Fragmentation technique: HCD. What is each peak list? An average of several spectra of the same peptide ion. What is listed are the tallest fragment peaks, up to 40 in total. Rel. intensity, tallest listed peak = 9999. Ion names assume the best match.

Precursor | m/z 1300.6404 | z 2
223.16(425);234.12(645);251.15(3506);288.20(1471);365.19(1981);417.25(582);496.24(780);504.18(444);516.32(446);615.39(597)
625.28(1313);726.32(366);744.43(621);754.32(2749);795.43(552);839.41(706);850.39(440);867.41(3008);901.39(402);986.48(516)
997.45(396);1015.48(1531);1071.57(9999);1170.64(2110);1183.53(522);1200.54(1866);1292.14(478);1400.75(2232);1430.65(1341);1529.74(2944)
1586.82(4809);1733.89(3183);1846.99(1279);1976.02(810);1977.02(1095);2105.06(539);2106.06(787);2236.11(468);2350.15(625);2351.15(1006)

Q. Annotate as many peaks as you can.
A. 288.20 (y2+ +IR); 417.25 (y3+ +E); 516.32 (y4+ +V); 615.39 (y5+ +V); 744.43 (y6+ +E); 1071.57 (y9+ +PTE); 1170.64 (y10+ +V); 1400.75 (y12+ +VM); 1586.82 (y14+ +GE); 1733.89 (y15+ +F); 1976.02 (y17+ +EL); 2105.06 (y18+ +E); 2236.11 (y19+ +M); 2350.15 (y20+ +N); 251.15 (b2+ +LH); 365.19 (b3+ +N); 496.24 (b4+ +M); 625.28 (b5+ +E); 754.32 (b6+ +E); 867.41 (b7+ +L); 1200.54 (b10+ +FGE); 1430.65 (b12+ +VM); 850.39 (b7-NH3+); 997.45 (b8-NH3+); 223.16 (a2+); 726.32 (a6+); 839.41 (a7+); 1292.14 (precursor-NH3++); 504.18 (int NMEE); 1977.02 (y17+ isotope); 2106.06 (y18+ isotope); 2351.15 (y20+ isotope)

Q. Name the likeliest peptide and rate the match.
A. LHNMEELFGEVMVPTEEVVEIR
Confidence: 99%
Next best: none found

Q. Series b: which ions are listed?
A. b2, b3, b4, b5, b6, b7, b10 and b12.